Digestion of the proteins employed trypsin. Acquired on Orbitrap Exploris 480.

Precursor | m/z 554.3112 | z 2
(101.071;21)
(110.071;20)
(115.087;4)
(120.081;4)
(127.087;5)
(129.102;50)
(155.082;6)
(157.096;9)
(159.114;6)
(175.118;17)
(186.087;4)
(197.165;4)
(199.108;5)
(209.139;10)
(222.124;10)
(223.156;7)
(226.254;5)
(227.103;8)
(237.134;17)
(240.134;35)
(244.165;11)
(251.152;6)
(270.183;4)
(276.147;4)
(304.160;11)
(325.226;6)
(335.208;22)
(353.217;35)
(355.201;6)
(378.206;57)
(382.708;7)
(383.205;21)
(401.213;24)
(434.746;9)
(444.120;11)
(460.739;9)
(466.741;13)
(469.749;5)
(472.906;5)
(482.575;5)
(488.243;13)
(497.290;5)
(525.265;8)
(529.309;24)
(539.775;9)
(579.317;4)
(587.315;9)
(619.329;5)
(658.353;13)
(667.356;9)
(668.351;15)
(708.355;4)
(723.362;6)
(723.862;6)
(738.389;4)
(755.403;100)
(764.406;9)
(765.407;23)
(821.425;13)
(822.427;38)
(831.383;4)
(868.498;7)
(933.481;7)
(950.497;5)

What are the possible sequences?
[Gln->pyro-Glu]-QKLPEKPER
Confidence in the match: very strong, 99%
Other candidates: none close

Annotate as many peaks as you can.
755.403 y6; 378.206 y6(2+); 240.134 b2; 353.217 b3; 529.309 y4; 401.213 y3; 335.208 b3-H2O; 383.205 y3-H2O; 101.071 Q immonium; 175.118 y1; 658.353 y5; 304.160 y2; 222.124 b2-H2O; 434.746 y7(2+); 227.103 int. PE; 325.226 a3; 199.108 int. PE-CO; 579.317 b5

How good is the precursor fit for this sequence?
Compared with the calculated m/z (554.3115), the error amounts to -0.5 ppm.